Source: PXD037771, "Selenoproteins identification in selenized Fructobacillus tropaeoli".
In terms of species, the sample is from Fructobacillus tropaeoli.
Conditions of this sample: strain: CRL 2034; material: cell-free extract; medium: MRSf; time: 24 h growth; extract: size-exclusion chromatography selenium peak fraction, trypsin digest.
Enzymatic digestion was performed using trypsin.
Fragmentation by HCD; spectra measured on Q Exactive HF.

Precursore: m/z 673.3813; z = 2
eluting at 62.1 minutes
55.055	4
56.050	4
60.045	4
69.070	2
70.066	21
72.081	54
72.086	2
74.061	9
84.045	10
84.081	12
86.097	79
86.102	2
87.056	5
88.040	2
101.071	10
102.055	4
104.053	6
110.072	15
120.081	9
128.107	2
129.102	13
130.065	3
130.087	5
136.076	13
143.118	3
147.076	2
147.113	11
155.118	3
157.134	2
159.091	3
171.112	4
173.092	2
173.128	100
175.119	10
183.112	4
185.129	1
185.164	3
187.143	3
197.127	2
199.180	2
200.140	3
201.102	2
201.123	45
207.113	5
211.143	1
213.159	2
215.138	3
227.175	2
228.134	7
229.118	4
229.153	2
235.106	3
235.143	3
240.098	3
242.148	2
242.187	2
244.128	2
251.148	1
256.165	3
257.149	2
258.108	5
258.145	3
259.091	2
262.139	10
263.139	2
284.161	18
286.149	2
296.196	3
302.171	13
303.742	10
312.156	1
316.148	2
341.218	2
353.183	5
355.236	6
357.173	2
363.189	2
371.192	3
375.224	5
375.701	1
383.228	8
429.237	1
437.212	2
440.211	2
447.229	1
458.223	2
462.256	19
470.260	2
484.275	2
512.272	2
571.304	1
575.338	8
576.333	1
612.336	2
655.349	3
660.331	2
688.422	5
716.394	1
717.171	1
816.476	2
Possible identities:
1. SLTVEQLLSLDK 0.99
Formula: C59H104N14O21; Monoisotopic mass: 1344.7500 Da; Bonds covered: 9 of 11; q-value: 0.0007; Termini: one end was not made by the enzyme
Fragment assignments:
m/z 60.045: a1
m/z 72.081: imm V
m/z 74.061: imm T
m/z 84.045: imm E-H2O
m/z 84.081: imm K-NH3
m/z 86.097: imm L/I
m/z 88.040: imm D
m/z 101.071: imm Q
m/z 102.055: imm E
m/z 129.102: y1-H2O
m/z 130.087: y1-NH3
m/z 147.113: y1
m/z 173.128: a2
m/z 183.112: b2-H2O
m/z 187.143: int LT-CO
m/z 197.127: int LT-H2O
m/z 199.180: int LL-CO
m/z 201.123: b2
m/z 215.138: int LT
m/z 227.175: int LL
m/z 229.118: int VE
m/z 240.098: int EQ-H2O
m/z 242.148: int QL
m/z 244.128: y2-H2O
m/z 258.108: int EQ
m/z 262.139: y2
m/z 284.161: b3-H2O
m/z 302.171: b3
m/z 316.148: int SLD
m/z 353.183: int EQL-H2O
m/z 355.236: int QLL
m/z 357.173: int VEQ
m/z 371.192: int EQL
m/z 375.224: y3
m/z 383.228: b4-H2O
m/z 429.237: int LSLD
m/z 458.223: int TVEQ
m/z 462.256: y4
m/z 470.260: int VEQL
m/z 484.275: int EQLL
m/z 512.272: b5-H2O
m/z 575.338: y5
m/z 688.422: y6
m/z 816.476: y7